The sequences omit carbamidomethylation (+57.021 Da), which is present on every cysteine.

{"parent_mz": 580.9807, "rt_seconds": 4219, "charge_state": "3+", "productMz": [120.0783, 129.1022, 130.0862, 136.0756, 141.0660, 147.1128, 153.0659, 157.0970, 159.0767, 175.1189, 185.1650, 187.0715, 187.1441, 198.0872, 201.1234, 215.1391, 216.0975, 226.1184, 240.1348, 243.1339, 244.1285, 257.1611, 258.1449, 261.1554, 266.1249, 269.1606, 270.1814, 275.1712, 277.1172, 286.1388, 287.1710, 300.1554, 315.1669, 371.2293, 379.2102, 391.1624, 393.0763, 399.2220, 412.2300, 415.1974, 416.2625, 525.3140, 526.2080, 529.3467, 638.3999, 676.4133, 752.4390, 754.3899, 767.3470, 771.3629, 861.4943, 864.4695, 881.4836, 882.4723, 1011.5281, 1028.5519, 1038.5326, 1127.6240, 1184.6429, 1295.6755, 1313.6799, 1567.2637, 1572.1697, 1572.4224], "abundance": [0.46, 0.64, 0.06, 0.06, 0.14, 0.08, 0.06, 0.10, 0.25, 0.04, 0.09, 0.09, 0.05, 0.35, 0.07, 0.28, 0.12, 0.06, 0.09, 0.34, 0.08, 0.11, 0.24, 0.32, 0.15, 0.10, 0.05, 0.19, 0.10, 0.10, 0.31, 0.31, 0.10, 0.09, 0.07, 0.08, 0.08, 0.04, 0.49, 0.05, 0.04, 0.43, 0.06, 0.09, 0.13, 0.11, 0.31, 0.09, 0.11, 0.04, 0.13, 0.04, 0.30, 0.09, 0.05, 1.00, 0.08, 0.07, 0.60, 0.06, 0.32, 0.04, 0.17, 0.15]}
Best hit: ASGVIEGVFENILHQK (confidence 99%)
Modified residues: none | Monoisotopic mass: 1739.9206 Da | Precursor mass error: -0.2 ppm | Matched intensity: 79% | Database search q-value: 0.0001 | From protein: Ubiquitin carboxyl-terminal hydrolase 7 (A0A3Q0KIU5) | Precursor neutral mass: 1739.920 Da | Order not shown by the fragments: A1-S2
What each peak is:
120.0783 imm(F)
129.1022 y1-H2O
130.0862 y1-NH3
141.0660 b2-H2O
147.1128 y1
157.0970 internal GV
159.0767 b2
187.0715 internal EG
198.0872 b3-H2O
215.1391 internal IE-CO
216.0975 b3
226.1184 internal SGV-H2O
243.1339 internal IE
244.1285 internal SGV
257.1611 y2-H2O
258.1449 y2-NH3
266.1249 internal HQ
270.1814 internal GVI
275.1712 y2
277.1172 internal FE
286.1388 internal EGV
287.1710 a4
300.1554 internal IEG
315.1669 b4
379.2102 internal LHQ
391.1624 internal FEN
399.2220 internal GVIE
412.2300 y3
525.3140 y4
638.3999 y5
752.4390 y6
881.4836 y7
1011.5281 y8-NH3
1028.5519 y8
1127.6240 y9
1184.6429 y10
1295.6755 y11-H2O
1313.6799 y11
Further peaks fit a co-eluting peptide: CHDLLQIGQFLIQR [z=3] - y1 175.1189, y3 416.2625, b4 526.2080, y4 529.3467, y5 676.4133, b6 767.3470, y7 861.4943

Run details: Taxonomy: Schistosoma mansoni. Conditions of this sample: material: esophageal fragment; time: adult, 45 days after mouse infection. Proteins were proteolysed with trypsin.